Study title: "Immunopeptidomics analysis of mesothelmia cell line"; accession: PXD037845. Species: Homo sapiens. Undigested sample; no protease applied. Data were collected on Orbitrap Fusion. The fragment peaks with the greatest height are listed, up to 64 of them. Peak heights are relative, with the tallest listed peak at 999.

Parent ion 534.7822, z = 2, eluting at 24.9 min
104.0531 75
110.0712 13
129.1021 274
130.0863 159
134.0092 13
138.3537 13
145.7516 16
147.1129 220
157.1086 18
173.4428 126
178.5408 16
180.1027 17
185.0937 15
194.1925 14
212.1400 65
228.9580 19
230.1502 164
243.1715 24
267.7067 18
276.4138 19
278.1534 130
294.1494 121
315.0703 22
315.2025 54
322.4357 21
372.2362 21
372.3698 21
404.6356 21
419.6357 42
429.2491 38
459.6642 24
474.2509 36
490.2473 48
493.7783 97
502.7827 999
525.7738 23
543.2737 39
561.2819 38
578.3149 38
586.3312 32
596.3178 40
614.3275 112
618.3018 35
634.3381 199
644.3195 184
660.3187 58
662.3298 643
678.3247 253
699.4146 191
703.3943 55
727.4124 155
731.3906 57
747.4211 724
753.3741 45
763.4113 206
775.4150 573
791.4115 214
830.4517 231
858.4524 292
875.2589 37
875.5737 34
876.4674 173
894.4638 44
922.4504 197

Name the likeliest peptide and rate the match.
RSMVSTIM(ox)K
Reliability: 98%

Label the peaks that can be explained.
- 147.1129: y1
- 294.1494: y2
- 474.2509: b4
- 561.2819: b5
- 662.3298: b6
- 775.4150: b7
- 922.4504: b8
- 129.1021: y1-18
- 130.0863: y1-17
- 230.1502: y2-64
- 543.2737: b5-18
- 644.3195: b6-18
- 858.4524: b8-64
- 634.3381: a6
- 747.4211: a7
- 502.7827: prec-64^2
- 525.7738: prec-18^2
- 104.0531: immonium M

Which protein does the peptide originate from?
Dual E2 ubiquitin-conjugating enzyme/E3 ubiquitin-protein ligase BIRC6 (BIRC6, Q9NR09), residues 3123 to 3131.

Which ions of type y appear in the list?
y1 and y2.

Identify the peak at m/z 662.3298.
The ion observed at m/z 662.3298 is b6. It represents the first 6 residues (RSMVST), charge 1+.